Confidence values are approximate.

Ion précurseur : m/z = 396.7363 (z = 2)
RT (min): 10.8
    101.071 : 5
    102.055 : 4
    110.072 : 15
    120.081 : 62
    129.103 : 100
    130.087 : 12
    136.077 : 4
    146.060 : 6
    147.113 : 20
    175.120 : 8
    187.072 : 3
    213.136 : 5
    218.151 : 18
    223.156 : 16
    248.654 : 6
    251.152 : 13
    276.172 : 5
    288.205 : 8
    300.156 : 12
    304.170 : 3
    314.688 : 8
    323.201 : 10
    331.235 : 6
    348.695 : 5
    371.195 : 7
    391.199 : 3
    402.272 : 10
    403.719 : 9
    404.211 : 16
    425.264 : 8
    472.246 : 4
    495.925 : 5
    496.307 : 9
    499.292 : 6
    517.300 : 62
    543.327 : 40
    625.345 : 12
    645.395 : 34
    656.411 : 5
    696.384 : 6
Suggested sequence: FKDALAK (prob. 0.99)
Chemical formula: C37H61N9O10 | Explained intensity: 64% | Bonds covered: 6 of 6 | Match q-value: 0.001 | Neutral mass: 791.458 Da
Peak labels: 147.113 -> y1; 218.151 -> y2; 331.235 -> y3; 402.272 -> y4; 517.300 -> y5; 645.395 -> y6; 323.201 -> y6++; 276.172 -> b2; 391.199 -> b3; 129.103 -> y1-H2O; 130.087 -> y1-NH3; 499.292 -> y5-H2O; 314.688 -> y6-NH3++; 187.072 -> DA internal; 300.156 -> DAL internal; 371.195 -> DALA internal; 120.081 -> F immonium

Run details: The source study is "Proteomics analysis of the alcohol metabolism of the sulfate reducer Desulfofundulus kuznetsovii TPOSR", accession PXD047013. Species: Desulfofundulus sp. TPOSR. Sample conditions: strain: TPOSR (DSM 110707); genome: GCF_011393055.1; material: cells; treatment: lactate (20 mM) as electron donor; time: mid-exponential phase. Digestion was done with trypsin. The instrument was Orbitrap Exploris 480, and the fragmentation method was HCD.